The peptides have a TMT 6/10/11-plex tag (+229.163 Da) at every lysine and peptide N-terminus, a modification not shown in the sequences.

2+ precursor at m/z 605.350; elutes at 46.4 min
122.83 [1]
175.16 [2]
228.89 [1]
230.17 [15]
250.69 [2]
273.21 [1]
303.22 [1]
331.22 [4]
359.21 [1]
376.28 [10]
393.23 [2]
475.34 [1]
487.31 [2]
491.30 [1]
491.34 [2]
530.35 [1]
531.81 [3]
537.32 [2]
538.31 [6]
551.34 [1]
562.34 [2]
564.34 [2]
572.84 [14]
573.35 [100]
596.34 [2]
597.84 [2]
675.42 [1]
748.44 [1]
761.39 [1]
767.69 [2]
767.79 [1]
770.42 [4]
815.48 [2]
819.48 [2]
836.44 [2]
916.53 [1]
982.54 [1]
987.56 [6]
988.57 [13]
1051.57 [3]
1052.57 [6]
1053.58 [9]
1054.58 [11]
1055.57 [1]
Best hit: TGM[+15.9949]LADK
Estimated confidence: probable
Runners-up: none
PTMs: oxidation on M3
Monoisotopic mass: 1208.6841 Da
Neutral mass: 1208.685 Da
Order not fixed by the main ion series: G2-M3
Fragment assignments:
cleaved tag: 230.17
a1: 303.22
b1: 331.22
y1: 376.28
y2: 491.30
y3: 562.34
p-CH4SO++: 573.35
p-H2O++: 596.34
y4: 675.42
b6-CH4SO: 770.42
y6-CH4SO: 815.48

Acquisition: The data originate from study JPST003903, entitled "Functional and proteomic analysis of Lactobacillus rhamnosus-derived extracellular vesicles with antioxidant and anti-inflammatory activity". The sample was prepared from Lacticaseibacillus rhamnosus. Sample conditions: strain: BS-Pro-8 (KCTC 15876BP); material: bacterial vesicles (extracellular vesicles and cell-derived vesicles, pooled); method: TMT 6-plex, nano-LC C18, Orbitrap Exploris 480; tmt channels: extracellular vesicles and cell-derived vesicles. Proteolytic enzyme: trypsin. Fragmentation: HCD.